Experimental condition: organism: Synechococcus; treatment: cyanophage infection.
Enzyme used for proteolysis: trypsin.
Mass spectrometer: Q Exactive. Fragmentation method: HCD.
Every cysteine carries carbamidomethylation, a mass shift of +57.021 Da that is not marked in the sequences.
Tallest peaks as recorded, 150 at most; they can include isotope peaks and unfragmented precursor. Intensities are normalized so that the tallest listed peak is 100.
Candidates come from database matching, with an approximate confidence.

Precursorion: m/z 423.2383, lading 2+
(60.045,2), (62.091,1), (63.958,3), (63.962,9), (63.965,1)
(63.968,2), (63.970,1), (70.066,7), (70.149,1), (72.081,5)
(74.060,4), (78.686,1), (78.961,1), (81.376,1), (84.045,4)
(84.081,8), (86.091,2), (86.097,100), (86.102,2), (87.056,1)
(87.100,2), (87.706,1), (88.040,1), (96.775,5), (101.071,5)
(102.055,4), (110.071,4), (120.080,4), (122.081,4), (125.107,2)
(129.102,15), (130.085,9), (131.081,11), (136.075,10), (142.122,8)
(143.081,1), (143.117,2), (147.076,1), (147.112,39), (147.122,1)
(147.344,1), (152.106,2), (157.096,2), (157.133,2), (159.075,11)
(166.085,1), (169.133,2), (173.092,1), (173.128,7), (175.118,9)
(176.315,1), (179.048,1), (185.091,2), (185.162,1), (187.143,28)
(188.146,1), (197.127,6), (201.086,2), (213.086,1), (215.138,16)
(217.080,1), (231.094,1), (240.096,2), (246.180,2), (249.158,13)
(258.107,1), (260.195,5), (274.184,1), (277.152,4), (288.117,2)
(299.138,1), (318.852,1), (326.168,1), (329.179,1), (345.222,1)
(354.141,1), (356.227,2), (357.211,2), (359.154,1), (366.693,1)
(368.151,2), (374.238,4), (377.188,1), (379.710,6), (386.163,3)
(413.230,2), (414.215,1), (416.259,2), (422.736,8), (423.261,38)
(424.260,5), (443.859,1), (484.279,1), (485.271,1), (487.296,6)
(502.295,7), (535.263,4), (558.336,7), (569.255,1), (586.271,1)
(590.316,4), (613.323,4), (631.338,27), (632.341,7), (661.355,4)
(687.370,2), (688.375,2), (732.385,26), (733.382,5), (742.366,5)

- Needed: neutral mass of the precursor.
  844.462 Da, obtained as 2 × (m/z − 1.00728).

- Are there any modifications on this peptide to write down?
  No modifications to list.

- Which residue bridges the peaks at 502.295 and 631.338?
  The residue matching the gap of 129.043 is glutamate (E), residue mass 129.043.

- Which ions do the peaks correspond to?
  147.112 → y1
246.180 → y2
374.238 → y3
502.295 → y4
631.338 → y5
732.385 → y6
366.693 → y6^2+
215.138 → b2
129.102 → y1-18
130.085 → y1-17
356.227 → y3-18
357.211 → y3-17
485.271 → y4-17
613.323 → y5-18
197.127 → b2-18
326.168 → b3-18
187.143 → a2
213.086 → internal-TE-18
231.094 → internal-TE
240.096 → internal-EQ-18
258.107 → internal-EQ
359.154 → internal-TEQ
368.151 → internal-EQQ-18
386.163 → internal-EQQ
72.081 → imm. V
74.060 → imm. T
84.045 → imm. E-18
84.081 → imm. K-17
86.097 → imm. L/I
101.071 → imm. Q
102.055 → imm. E
87.100 → imm. L/I 13C
188.146 → a2 13C
632.341 → y5 13C
733.382 → y6 13C

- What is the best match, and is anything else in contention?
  {"LTEQQVK": "99%"}

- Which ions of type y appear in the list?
  y1, y2, y3, y4, y5 and y6.

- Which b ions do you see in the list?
  b2.

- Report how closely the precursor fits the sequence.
  Theoretical m/z = 423.2400, thus error = -4.0 ppm.

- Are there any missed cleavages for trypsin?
  It has none.